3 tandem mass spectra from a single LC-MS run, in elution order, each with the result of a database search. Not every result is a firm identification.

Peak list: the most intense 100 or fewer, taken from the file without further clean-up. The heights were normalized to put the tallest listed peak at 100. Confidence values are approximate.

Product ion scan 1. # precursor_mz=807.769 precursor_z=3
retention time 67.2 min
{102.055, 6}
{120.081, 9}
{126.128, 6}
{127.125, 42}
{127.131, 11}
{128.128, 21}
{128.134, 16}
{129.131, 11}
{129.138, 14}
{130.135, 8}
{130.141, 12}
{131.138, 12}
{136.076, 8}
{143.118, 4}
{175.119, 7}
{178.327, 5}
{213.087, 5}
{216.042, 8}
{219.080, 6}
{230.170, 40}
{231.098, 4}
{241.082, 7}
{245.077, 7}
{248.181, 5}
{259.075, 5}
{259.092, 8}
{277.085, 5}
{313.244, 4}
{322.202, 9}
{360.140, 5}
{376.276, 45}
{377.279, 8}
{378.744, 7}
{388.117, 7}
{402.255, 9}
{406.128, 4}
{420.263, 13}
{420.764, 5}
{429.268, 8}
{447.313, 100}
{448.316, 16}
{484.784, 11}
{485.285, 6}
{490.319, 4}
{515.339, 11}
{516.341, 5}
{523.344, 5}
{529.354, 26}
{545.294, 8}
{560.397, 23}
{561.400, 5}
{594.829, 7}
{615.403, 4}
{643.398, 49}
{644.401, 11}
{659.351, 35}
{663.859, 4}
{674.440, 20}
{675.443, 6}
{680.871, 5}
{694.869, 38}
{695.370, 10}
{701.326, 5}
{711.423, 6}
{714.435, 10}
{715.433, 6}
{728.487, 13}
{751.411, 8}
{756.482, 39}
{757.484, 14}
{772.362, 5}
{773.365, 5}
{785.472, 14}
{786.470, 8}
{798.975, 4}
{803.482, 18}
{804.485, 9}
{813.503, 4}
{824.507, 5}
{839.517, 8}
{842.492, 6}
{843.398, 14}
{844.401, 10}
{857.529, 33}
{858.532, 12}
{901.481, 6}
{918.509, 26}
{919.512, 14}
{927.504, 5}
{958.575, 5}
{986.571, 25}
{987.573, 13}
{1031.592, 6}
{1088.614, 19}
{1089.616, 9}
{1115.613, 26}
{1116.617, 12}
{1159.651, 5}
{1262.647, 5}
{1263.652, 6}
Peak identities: 376.276 [y1]; 447.313 [y2]; 560.397 [y3]; 674.440 [y4]; 803.482 [y5]; 918.509 [y6]; 1031.592 [y7]; 1088.614 [y8]; 1159.651 [y9]; 529.354 [b2]; 643.398 [b3]; 322.202 [b3²⁺]; 756.482 [b4]; 378.744 [b4²⁺]; 857.529 [b5]; 429.268 [b5²⁺]; 986.571 [b6]; 1115.613 [b7]; 1262.647 [b8]; 785.472 [y5-H2O]; 901.481 [y6-NH3]; 839.517 [b5-H2O]; 420.263 [b5-H2O²⁺]; 484.784 [b6-H2O²⁺]; 615.403 [a3]; 728.487 [a4]; 958.575 [a6]; 213.087 [int TE-H2O]; 219.080 [int M(ox)A]; 231.098 [int TE]; 241.082 [int EE-H2O]; 245.077 [int DE]; 259.075 [int EM(ox)-H2O]; 259.092 [int EE]; 277.085 [int EM(ox)]; 360.140 [int TEE]; 388.117 [int EEM(ox)-H2O]; 406.128 [int EEM(ox)]; 102.055 [imm. E]; 230.170 [intact tag]; 126.128 [tag reporter]; 127.125 [tag reporter]; 127.131 [tag reporter]; 128.128 [tag reporter]; 128.134 [tag reporter]; 129.131 [tag reporter]; 129.138 [tag reporter]; 130.135 [tag reporter]; 130.141 [tag reporter]; 131.138 [tag reporter]; 377.279 [y1+i]; 420.764 [b5-H2O²⁺+i]; 448.316 [y2+i]; 485.285 [b6-H2O²⁺+i]; 561.400 [y3+i]; 644.401 [b3+i]; 675.443 [y4+i]; 757.484 [b4+i]; 786.470 [y5-H2O+i]; 804.485 [y5+i]; 858.532 [b5+i]; 919.512 [y6+i]; 987.573 [b6+i]; 1089.616 [y8+i]; 1116.617 [b7+i]; 1263.652 [b8+i]
Call: (tmt)-VK(lac)NLTEEM(ox)AGLDENIAK(tmt) (0.75)

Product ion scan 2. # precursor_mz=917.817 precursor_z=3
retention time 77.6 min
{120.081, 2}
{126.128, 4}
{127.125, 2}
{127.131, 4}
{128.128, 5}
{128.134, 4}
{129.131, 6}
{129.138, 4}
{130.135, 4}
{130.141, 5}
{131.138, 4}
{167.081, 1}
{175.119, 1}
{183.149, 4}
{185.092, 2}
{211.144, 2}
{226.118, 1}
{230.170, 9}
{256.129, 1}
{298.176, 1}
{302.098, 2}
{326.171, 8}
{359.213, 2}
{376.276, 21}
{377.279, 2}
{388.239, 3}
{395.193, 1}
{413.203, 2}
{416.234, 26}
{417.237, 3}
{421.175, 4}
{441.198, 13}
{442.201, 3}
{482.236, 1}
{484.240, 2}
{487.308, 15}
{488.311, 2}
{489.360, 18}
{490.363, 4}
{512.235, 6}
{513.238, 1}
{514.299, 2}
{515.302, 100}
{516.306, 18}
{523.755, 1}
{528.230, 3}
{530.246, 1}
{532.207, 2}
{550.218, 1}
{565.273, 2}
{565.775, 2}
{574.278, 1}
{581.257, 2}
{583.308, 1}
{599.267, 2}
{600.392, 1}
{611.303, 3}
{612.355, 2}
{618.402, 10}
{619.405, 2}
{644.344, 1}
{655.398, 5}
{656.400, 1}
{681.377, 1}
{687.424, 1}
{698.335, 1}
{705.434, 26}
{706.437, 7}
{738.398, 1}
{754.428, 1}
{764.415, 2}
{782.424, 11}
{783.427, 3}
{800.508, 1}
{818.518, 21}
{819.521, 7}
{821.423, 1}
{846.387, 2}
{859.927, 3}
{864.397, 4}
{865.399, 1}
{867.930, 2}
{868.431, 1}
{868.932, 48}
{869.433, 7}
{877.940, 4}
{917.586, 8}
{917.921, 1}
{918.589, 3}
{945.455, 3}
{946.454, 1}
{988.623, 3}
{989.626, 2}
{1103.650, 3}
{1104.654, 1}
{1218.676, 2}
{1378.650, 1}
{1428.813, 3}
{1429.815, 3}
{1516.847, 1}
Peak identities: 376.276 [y1]; 489.360 [y2]; 618.402 [y3]; 705.434 [y4]; 818.518 [y5]; 988.623 [y7]; 1103.650 [y8]; 1218.676 [y9]; 1428.813 [y11]; 416.234 [b2]; 515.302 [b3]; 612.355 [b4]; 864.397 [b6]; 600.392 [y3-H2O]; 687.424 [y4-H2O]; 800.508 [y5-H2O]; 846.387 [b6-H2O]; 945.455 [b7-H2O]; 388.239 [a2]; 487.308 [a3]; 167.081 [int SP-H2O]; 183.149 [int PL-CO]; 185.092 [int SP]; 211.144 [int PL]; 256.129 [int ASP]; 298.176 [int SPL]; 302.098 [int DDA]; 326.171 [int EVP]; 413.203 [int SPLD]; 441.198 [int PLDD]; 512.235 [int PLDDA]; 550.218 [int PC(triox)TVT]; 611.303 [int PLDDAV]; 230.170 [intact tag]; 126.128 [tag reporter]; 127.125 [tag reporter]; 127.131 [tag reporter]; 128.128 [tag reporter]; 128.134 [tag reporter]; 129.131 [tag reporter]; 129.138 [tag reporter]; 130.135 [tag reporter]; 130.141 [tag reporter]; 131.138 [tag reporter]; 377.279 [y1+i]; 417.237 [b2+i]; 442.201 [int PLDD+i]; 488.311 [a3+i]; 490.363 [y2+i]; 513.238 [int PLDDA+i]; 516.306 [b3+i]; 619.405 [y3+i]; 706.437 [y4+i]; 819.521 [y5+i]; 865.399 [b6+i]; 946.454 [b7-H2O+i]; 989.626 [y7+i]; 1104.654 [y8+i]; 1429.815 [y11+i]
Call: (tmt)-GEVPC(triox)TVTTASPLDDAVLSELK(tmt) (0.85)
Modifications: a TMT 6/10/11-plex tag on the N-terminus, trioxidation on C5 and a TMT 6/10/11-plex tag on K22
Molecular formula: C112[13C]8H201N25[15N]2O43S

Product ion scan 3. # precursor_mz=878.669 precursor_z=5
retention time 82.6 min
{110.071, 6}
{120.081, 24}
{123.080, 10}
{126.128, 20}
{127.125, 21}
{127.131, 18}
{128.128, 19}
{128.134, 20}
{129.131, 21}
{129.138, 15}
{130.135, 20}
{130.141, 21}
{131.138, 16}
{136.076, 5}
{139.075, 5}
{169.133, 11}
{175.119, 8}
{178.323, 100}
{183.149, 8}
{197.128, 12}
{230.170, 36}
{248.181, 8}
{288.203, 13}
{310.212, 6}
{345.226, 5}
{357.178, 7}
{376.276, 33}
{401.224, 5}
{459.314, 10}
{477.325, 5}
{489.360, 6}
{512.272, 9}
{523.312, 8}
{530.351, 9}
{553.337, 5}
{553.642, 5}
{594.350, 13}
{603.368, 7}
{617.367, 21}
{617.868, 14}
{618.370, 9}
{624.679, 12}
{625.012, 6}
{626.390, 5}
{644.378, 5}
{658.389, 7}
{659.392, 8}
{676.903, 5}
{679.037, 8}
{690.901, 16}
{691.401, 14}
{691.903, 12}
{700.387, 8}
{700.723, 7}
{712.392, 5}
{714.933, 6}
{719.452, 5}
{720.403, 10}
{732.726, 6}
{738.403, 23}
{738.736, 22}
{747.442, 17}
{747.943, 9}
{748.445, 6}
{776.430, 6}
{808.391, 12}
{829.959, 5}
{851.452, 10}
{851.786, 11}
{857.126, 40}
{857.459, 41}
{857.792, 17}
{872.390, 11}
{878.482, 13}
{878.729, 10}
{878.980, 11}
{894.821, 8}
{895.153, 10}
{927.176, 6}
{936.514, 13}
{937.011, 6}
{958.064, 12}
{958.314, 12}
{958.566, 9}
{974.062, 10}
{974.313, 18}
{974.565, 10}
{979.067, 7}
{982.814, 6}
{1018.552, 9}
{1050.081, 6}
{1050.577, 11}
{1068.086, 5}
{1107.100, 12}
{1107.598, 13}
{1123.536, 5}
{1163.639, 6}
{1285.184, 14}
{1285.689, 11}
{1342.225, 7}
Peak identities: 376.276 [y1]; 523.312 [y2]; 594.350 [y3]; 872.390 [y5]; 401.224 [b5²⁺]; 644.378 [b7²⁺]; 829.959 [b10²⁺]; 553.642 [b10³⁺]; 936.514 [b12²⁺]; 624.679 [b12³⁺]; 1050.081 [b14²⁺]; 700.387 [b14³⁺]; 1107.100 [b15²⁺]; 738.403 [b15³⁺]; 1163.639 [b16²⁺]; 1285.184 [b18²⁺]; 857.126 [b18³⁺]; 894.821 [b19³⁺]; 927.176 [b20³⁺]; 459.314 [y2-CH4SO]; 530.351 [y3-CH4SO]; 659.392 [y4-CH4SO]; 808.391 [y5-CH4SO]; 1123.536 [y8-CH4SO]; 310.212 [int IPV]; 357.178 [int IQD]; 512.272 [int PVLSD]; 230.170 [intact tag]; 126.128 [tag reporter]; 127.125 [tag reporter]; 127.131 [tag reporter]; 128.128 [tag reporter]; 128.134 [tag reporter]; 129.131 [tag reporter]; 129.138 [tag reporter]; 130.135 [tag reporter]; 130.141 [tag reporter]; 131.138 [tag reporter]; 625.012 [b12³⁺+i]; 700.723 [b14³⁺+i]; 738.736 [b15³⁺+i]; 857.459 [b18³⁺+i]; 857.792 [b18³⁺+2i]; 895.153 [b19³⁺+i]; 937.011 [b12²⁺+i]; 1050.577 [b14²⁺+i]; 1107.598 [b15²⁺+i]; 1285.689 [b18²⁺+i]
Call: (tmt)-VRSNDK(tmt)ELEEVNLNNIQDIPIPVLSDLC(mmts)EAM(ox)K(tmt) isolated at M+1 (0.90)
Modifications: a TMT 6/10/11-plex tag on the N-terminus, a TMT 6/10/11-plex tag on K6, methylthio (MMTS) blocking on C28, oxidation on M31 and a TMT 6/10/11-plex tag on K32
Molecular formula: C180[13C]12H322N45[15N]3O61S3

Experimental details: In terms of species, the sample is from Mus musculus. Sample details: strain: C57BL/6J; material: quadriceps muscle; extract: TiO2 phosphopeptide enrichment (acetyl-lysine flow-through); sex: male; mixed groups: young, aged, aged + Corylin, pooled reference. The proteins were cleaved with trypsin. Instrument used: Orbitrap Fusion Lumos.